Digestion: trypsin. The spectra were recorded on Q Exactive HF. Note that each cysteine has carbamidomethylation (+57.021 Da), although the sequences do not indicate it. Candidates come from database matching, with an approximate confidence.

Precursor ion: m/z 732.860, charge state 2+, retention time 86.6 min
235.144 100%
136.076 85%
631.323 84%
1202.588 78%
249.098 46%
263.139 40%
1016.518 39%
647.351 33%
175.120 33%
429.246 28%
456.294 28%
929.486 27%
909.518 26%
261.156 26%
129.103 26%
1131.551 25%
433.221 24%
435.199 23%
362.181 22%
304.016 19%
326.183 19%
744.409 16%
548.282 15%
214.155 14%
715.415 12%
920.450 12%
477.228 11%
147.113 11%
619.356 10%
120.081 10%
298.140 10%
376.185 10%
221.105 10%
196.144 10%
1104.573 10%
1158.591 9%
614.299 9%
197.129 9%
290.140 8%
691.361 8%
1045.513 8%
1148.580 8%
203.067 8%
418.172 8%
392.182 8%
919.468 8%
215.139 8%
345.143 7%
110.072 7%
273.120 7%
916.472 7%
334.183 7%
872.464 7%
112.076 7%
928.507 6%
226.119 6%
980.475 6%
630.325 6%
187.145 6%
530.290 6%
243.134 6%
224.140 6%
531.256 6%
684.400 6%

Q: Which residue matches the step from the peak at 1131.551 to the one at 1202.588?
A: It works out to 71.037, which fits alanine (A) (residue mass 71.037).

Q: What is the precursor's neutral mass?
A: With 1.00728 as the proton mass, (m/z − 1.00728) × 2 = 1463.705 Da.

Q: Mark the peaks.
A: 175.120 -> y1 +R, 631.323 -> y5, 744.409 -> y6 +I, 872.464 -> y7 +Q, 929.486 -> y8 +G, 1016.518 -> y9 +S, 1131.551 -> y10 +D, 1202.588 -> y11 +A, 263.139 -> b2 +YV, 273.120 -> y2-NH3, 614.299 -> y5-NH3, 235.144 -> a2, 203.067 -> internal DS, 136.076 -> immonium Y

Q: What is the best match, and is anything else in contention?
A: YVADSGQIPMLDR (0.99)

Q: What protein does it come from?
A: Transcription-repair-coupling factor (mfd, A0AAI8MJG0), residues 419 to 431.

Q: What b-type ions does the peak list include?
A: b2.